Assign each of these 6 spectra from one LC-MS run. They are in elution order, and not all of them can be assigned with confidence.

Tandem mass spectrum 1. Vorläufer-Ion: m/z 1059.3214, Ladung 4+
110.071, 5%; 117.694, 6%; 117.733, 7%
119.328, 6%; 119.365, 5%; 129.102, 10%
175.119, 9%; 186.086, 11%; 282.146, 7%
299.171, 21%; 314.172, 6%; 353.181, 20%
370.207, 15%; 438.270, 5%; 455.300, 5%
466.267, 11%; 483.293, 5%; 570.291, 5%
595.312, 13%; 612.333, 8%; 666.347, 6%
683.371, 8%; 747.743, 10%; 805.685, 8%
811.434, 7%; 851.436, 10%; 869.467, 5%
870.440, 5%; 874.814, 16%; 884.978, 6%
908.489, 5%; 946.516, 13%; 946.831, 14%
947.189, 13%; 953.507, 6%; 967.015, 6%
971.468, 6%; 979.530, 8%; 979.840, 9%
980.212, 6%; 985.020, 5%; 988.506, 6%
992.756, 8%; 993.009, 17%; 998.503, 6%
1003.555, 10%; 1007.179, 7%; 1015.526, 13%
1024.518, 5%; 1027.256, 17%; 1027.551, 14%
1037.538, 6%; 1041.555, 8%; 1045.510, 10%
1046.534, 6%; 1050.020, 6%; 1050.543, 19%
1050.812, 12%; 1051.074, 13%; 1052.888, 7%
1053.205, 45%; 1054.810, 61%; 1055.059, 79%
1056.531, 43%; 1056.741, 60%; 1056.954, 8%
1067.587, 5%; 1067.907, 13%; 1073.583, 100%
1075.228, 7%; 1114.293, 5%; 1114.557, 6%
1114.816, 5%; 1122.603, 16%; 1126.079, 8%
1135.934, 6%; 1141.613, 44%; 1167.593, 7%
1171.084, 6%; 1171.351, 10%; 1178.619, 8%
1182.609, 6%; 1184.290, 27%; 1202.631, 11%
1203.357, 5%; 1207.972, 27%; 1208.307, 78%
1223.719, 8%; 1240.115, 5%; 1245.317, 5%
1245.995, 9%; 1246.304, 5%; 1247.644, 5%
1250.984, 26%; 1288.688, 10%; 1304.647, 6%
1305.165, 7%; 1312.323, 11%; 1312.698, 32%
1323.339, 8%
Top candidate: QGIALEAQGFPNAVNTPHFPSVILRPGQSSTRSITWTVR with an M+1 precursor, more likely than not, 80%
Assigned peaks: 175.119 (y1) | 747.743 (y20+++) | 874.814 (y23+++) | 908.489 (y24+++) | 946.516 (y25+++) | 979.530 (y26+++) | 1073.583 (y29+++) | 1122.603 (y30+++) | 1141.613 (y31+++) | 1184.290 (y32+++) | 1207.972 (y33+++) | 1250.984 (y34+++) | 1288.688 (y35+++) | 186.086 (b2) | 299.171 (b3) | 370.207 (b4) | 483.293 (b5) | 612.333 (b6) | 683.371 (b7) | 811.434 (b8) | 1015.526 (b10) | 1045.510 (b20++) | 282.146 (b3-NH3) | 353.181 (b4-NH3) | 466.267 (b5-NH3) | 595.312 (b6-NH3) | 666.347 (b7-NH3) | 851.436 (b9-NH3) | 998.503 (b10-NH3) | 988.506 (b19-NH3++) | 455.300 (a5) | 1054.810 (prec-NH3++++) | 314.172 (int(ALE)) | 110.071 (H immonium) | 1055.059 (prec-NH3++++ isotope) | 1208.307 (y33+++ isotope)

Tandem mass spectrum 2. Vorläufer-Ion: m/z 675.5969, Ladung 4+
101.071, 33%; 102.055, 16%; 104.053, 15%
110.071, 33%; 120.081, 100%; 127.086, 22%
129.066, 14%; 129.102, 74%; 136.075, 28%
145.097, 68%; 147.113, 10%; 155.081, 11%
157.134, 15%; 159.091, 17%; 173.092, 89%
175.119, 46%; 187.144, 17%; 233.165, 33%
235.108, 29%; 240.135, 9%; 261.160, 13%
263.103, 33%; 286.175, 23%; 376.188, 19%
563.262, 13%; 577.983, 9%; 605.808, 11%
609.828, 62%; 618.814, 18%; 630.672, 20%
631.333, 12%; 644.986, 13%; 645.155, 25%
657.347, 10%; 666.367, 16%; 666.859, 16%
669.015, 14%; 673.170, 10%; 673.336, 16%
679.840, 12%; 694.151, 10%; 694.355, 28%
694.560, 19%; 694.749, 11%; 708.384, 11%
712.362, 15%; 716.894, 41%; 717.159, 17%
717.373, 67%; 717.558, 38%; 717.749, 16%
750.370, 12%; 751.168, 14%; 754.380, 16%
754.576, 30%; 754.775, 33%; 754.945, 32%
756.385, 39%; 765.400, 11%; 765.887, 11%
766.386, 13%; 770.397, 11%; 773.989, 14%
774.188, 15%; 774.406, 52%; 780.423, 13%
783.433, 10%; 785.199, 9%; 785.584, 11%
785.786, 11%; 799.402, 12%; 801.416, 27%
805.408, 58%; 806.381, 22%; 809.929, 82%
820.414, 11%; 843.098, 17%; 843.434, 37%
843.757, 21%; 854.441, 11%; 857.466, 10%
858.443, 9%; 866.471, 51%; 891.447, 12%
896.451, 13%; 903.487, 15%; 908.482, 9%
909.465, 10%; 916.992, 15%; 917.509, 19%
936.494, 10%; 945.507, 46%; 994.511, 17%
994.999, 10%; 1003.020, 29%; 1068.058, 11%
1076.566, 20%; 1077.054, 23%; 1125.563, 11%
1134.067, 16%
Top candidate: TAIFDFDGTLADTIPLC(+71.04)REAFRR, less likely, 35%; TAIFDFDGTLADTLPLC(+71.04)REAFRR, less likely, 35%
Assigned peaks (best match): 175.119 (y1) | 609.828 (y9++) | 666.367 (y10++) | 716.894 (y11++) | 774.406 (y12++) | 809.929 (y13++) | 866.471 (y14++) | 577.983 (y14+++) | 916.992 (y15++) | 945.507 (y16++) | 630.672 (y16+++) | 1003.020 (y17++) | 669.015 (y17+++) | 1134.067 (y19++) | 756.385 (y19+++) | 805.408 (y20+++) | 843.098 (y21+++) | 173.092 (b2) | 286.175 (b3) | 708.384 (y11-NH3++) | 765.400 (y12-H2O++) | 801.416 (y13-NH3++) | 857.466 (y14-H2O++) | 908.482 (y15-NH3++) | 936.494 (y16-H2O++) | 994.511 (y17-NH3++) | 1125.563 (y19-NH3++) | 155.081 (b2-H2O) | 145.097 (a2) | 233.165 (int(IF-CO)) | 235.108 (int(FD-CO)) | 261.160 (int(IF)) | 263.103 (int(FD)) | 376.188 (int(IFD)) | 102.055 (E immonium) | 120.081 (F immonium) | 843.434 (y21+++ isotope)

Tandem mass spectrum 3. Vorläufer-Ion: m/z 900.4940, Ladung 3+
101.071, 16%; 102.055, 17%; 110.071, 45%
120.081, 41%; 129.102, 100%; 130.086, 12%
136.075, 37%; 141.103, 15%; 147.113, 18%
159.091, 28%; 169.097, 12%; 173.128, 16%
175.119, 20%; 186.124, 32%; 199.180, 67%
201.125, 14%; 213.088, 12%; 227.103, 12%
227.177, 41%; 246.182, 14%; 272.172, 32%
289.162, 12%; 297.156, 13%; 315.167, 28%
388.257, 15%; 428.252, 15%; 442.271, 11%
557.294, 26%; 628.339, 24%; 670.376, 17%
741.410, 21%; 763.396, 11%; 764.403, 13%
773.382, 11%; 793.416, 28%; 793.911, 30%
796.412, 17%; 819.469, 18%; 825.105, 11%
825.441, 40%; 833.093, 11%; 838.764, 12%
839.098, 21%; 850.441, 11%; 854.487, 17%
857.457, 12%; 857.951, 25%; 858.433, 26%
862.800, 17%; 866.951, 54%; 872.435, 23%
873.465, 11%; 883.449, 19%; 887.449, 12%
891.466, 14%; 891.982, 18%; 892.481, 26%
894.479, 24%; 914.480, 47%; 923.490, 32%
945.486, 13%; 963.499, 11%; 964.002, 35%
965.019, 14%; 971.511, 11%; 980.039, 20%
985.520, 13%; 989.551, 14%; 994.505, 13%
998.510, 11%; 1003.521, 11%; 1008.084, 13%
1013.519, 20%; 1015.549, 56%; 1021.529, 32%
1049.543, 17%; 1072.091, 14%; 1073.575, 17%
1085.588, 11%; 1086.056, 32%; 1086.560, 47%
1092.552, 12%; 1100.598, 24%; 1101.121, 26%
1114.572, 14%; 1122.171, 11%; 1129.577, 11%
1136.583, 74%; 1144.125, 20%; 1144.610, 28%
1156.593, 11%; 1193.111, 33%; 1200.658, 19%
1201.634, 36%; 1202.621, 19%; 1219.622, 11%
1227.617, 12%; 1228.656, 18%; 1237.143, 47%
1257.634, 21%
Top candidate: ILADSGIAIIPADNLDEAAQKAVAAVK, carrying a sodium ion in place of a proton (+21.982 Da) at an undetermined site, highly likely, 90%
Species: Akkermansia muciniphila
Assigned peaks: 147.113 (y1) | 246.182 (y2) | 388.257 (y4) | 1200.658 (y12) | 866.951 (y17++) | 923.490 (y18++) | 980.039 (y19++) | 1015.549 (y20++) | 1072.091 (y21++) | 1100.598 (y22++) | 1144.125 (y23++) | 1201.634 (y24++) | 1237.143 (y25++) | 825.105 (y25+++) | 862.800 (y26+++) | 227.177 (b2) | 557.294 (b6) | 670.376 (b7) | 741.410 (b8) | 854.487 (b9) | 1156.593 (b23++) | 129.102 (y1-H2O) | 130.086 (y1-NH3) | 857.951 (y17-H2O++) | 858.433 (y17-NH3++) | 914.480 (y18-H2O++) | 971.511 (y19-NH3++) | 1193.111 (y24-NH3++) | 1228.656 (y25-NH3++) | 199.180 (a2) | 894.479 (prec-H2O+++) | 101.071 (Q immonium) | 102.055 (E immonium)

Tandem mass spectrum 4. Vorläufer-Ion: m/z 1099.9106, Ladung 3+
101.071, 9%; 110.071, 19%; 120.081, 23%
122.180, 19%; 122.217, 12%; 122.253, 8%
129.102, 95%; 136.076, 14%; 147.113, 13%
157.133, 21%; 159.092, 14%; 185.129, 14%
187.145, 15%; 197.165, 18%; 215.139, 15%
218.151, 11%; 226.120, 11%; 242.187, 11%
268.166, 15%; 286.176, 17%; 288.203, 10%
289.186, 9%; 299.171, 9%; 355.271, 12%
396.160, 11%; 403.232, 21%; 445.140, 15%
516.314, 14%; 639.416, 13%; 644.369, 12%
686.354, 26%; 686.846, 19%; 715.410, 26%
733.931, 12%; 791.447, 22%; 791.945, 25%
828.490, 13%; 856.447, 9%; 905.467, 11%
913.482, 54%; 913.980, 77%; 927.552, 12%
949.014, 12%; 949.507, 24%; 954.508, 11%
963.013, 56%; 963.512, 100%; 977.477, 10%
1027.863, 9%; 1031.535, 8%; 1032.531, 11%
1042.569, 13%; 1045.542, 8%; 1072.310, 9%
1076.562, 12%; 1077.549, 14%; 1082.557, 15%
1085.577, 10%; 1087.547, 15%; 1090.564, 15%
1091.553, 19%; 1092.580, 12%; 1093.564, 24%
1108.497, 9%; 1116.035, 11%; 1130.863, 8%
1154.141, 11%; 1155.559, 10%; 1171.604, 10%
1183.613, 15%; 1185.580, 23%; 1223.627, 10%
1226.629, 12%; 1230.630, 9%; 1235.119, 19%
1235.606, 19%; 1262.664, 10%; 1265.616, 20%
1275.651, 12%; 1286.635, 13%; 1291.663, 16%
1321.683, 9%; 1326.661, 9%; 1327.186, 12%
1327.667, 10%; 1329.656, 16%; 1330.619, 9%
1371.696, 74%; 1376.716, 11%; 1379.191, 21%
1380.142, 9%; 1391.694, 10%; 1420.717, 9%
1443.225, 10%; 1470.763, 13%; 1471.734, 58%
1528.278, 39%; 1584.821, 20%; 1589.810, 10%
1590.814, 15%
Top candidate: KIIGQVQAIDRMIDEDVPCEDVLAQLNAAK with an M+2 precursor, about even, 50%; KIIGQVQ(+0.98)AIDRMIDEDVPCEDVLAQLNAAK with an M+1 precursor, about even, 45%
Species: Akkermansia muciniphila
Assigned peaks (best match): 147.113 (y1) | 218.151 (y2) | 289.186 (y3) | 403.232 (y4) | 516.314 (y5) | 644.369 (y6) | 715.410 (y7) | 828.490 (y8) | 927.552 (y9) | 1371.696 (y13) | 686.354 (y13++) | 1470.763 (y14) | 242.187 (b2) | 355.271 (b3) | 639.416 (b6) | 733.931 (b13++) | 791.447 (b14++) | 913.482 (b16++) | 963.013 (b17++) | 1326.661 (b24++) | 129.102 (y1-H2O) | 954.508 (b17-NH3++) | 1093.564 (prec-NH3+++) | 299.171 (int(IGQ)) | 445.140 (int(PCED)) | 101.071 (Q immonium) | 791.945 (b14++ isotope) | 913.980 (b16++ isotope) | 963.512 (b17++ isotope)

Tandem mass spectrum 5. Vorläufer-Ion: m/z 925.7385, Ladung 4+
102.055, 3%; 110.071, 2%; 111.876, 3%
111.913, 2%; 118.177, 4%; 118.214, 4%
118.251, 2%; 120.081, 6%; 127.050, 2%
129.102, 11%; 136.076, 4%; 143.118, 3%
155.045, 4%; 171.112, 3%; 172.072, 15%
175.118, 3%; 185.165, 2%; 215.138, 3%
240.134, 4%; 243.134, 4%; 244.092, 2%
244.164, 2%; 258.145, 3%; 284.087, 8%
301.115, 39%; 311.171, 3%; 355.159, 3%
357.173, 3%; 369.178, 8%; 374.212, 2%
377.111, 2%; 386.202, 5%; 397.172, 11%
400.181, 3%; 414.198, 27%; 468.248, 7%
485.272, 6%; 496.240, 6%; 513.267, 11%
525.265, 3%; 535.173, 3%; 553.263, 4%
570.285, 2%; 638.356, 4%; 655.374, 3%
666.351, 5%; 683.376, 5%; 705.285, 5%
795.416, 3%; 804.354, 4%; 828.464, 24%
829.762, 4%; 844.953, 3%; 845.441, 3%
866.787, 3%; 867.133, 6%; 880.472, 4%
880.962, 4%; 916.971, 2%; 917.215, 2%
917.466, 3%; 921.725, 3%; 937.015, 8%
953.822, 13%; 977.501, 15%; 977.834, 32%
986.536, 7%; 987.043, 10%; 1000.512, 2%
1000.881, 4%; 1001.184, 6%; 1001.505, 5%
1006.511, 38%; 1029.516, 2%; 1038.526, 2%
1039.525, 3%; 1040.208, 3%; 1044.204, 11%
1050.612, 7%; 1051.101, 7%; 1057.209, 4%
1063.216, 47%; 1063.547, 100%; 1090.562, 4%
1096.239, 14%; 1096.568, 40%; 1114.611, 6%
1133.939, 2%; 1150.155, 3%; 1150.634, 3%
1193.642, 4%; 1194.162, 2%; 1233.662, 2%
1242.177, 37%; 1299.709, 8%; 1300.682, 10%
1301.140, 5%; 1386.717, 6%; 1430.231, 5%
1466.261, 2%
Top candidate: GNELVGLSASC(+71.04)DPSAQKVLAVTHTMISRFLEQAR, highly likely, 90%
Modified residues: propionamide on C11
Formula: C158H263N47O51S2
Calculated mass: 3698.8872 Da
Cleavages seen: 21 of 33
Species: Akkermansia muciniphila
Assigned peaks: 175.118 (y1) | 374.212 (y3) | 795.416 (y13++) | 844.953 (y14++) | 880.472 (y15++) | 937.015 (y16++) | 986.536 (y17++) | 1114.611 (y19++) | 1150.155 (y20++) | 1193.642 (y21++) | 1242.177 (y22++) | 828.464 (y22+++) | 1299.709 (y23++) | 866.787 (y23+++) | 1386.717 (y24++) | 1430.231 (y25++) | 953.822 (y25+++) | 977.501 (y26+++) | 1044.204 (y28+++) | 1063.216 (y29+++) | 1096.239 (y30+++) | 1133.939 (y31+++) | 172.072 (b2) | 301.115 (b3) | 414.198 (b4) | 513.267 (b5) | 570.285 (b6) | 683.376 (b7) | 1006.511 (b20++) | 1233.662 (y10-NH3) | 155.045 (b2-NH3) | 284.087 (b3-NH3) | 397.172 (b4-NH3) | 496.240 (b5-NH3) | 553.263 (b6-NH3) | 666.351 (b7-NH3) | 386.202 (a4) | 485.272 (a5) | 655.374 (a7) | 143.118 (int(GL-CO)) | 171.112 (int(GL)) | 215.138 (int(EL-CO)) | 240.134 (int(GLS-H2O)) | 243.134 (int(EL)) | 244.092 (int(NE)) | 258.145 (int(GLS)) | 377.111 (int(SC(+71.04)D)) | 102.055 (E immonium) | 110.071 (H immonium) | 120.081 (F immonium) | 977.834 (y26+++ isotope) | 987.043 (y17++ isotope) | 1063.547 (y29+++ isotope) | 1096.568 (y30+++ isotope)

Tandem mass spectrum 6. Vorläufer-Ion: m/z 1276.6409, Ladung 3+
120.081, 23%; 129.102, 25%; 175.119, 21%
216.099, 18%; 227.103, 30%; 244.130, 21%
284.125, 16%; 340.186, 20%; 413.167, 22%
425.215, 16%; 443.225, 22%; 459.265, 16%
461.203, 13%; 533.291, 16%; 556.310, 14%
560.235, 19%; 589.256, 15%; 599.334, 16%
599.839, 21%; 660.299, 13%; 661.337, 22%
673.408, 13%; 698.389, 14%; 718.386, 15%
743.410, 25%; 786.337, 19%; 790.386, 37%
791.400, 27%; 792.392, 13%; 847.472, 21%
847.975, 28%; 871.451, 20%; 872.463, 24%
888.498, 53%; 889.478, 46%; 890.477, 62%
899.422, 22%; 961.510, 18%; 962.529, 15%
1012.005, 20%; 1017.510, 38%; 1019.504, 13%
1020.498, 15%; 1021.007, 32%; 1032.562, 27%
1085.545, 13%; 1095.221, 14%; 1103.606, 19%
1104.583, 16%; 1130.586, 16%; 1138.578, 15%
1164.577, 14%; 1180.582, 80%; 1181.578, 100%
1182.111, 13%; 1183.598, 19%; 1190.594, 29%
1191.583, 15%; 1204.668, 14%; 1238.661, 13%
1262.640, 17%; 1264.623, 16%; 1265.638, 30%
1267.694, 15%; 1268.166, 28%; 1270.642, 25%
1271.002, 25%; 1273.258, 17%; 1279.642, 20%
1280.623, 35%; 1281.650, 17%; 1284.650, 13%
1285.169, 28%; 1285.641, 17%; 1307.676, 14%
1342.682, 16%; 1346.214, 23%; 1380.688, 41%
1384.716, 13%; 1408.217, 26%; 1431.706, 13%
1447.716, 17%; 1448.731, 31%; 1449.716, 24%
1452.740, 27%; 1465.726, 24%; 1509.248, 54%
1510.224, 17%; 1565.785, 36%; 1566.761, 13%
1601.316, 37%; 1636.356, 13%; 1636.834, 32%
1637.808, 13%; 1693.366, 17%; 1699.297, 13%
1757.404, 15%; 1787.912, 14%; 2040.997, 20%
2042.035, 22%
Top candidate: TAAAGALAAISDMDSLFAQEAGAPAASGIPDLVAVRN(+0.98)GTR, more likely than not, 75%; TAAAGALAAISDMDSLFAQ(+0.98)EAGAPAASGIPDLVAVRNGTR, less likely, 10%
Assigned peaks (best match): 175.119 (y1) | 599.839 (y11++) | 847.975 (y17++) | 1285.169 (y26++) | 1342.682 (y27++) | 1408.217 (y28++) | 1465.726 (y29++) | 1509.248 (y30++) | 1565.785 (y31++) | 1601.316 (y32++) | 1636.834 (y33++) | 1693.366 (y34++) | 1757.404 (y36++) | 244.130 (b3) | 443.225 (b6) | 556.310 (b7) | 698.389 (b9) | 216.099 (y4-NH3++) | 425.215 (b6-H2O) | 1270.642 (prec-H2O+++) | 1271.002 (prec-NH3+++) | 120.081 (F immonium)

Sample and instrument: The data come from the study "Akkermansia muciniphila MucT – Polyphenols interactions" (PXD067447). The sample was taken from Akkermansia muciniphila ATCC BAA-835. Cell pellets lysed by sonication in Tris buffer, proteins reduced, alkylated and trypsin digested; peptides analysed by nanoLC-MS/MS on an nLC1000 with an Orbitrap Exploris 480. Sample conditions: strain: MucT (ATCC BAA-835); material: cells; medium: basal medium; treatment: vehicle control; time: 21 h. Proteolytic enzyme: trypsin. The mass spectrometer used was Orbitrap Exploris 480, with HCD as the fragmentation method.